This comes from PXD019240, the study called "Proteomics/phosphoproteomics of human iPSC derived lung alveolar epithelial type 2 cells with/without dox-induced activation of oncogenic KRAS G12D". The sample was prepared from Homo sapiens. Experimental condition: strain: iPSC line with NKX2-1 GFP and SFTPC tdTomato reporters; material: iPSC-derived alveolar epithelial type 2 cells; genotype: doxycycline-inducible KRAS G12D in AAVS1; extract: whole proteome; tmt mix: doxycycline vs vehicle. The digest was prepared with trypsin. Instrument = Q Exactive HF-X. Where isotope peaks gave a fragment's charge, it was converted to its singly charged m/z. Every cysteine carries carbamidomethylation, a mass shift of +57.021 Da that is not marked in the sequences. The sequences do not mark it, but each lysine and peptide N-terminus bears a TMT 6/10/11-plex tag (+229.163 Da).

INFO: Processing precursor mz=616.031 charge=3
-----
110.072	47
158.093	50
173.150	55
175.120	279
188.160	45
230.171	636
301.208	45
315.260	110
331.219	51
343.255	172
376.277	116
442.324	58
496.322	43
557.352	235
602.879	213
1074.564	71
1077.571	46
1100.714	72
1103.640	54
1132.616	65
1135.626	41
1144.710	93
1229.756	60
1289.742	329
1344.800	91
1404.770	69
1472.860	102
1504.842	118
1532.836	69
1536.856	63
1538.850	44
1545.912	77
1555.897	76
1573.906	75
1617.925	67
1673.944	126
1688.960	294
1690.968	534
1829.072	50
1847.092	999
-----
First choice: LVDSVKENAGTVR
Reliability: very strong, 99%
Could also be: none close
Calculated mass: 1845.0726 Da
Protein: Protein pelota homolog (PELO, Q9BRX2)
Measured neutral mass: 1845.071 Da
Stretches of unproven order: S4-V5, N8-V12
Fragment assignments:
- y1-NH3, 158.093
- y1, 175.120
- cleaved tag, 230.171
- a1, 315.260
- b1, 343.255
- b2, 442.324
- b3, 557.352
- b6, 1100.714
- y8, 1103.640
- b7, 1229.756
- y10, 1289.742
- y11, 1404.770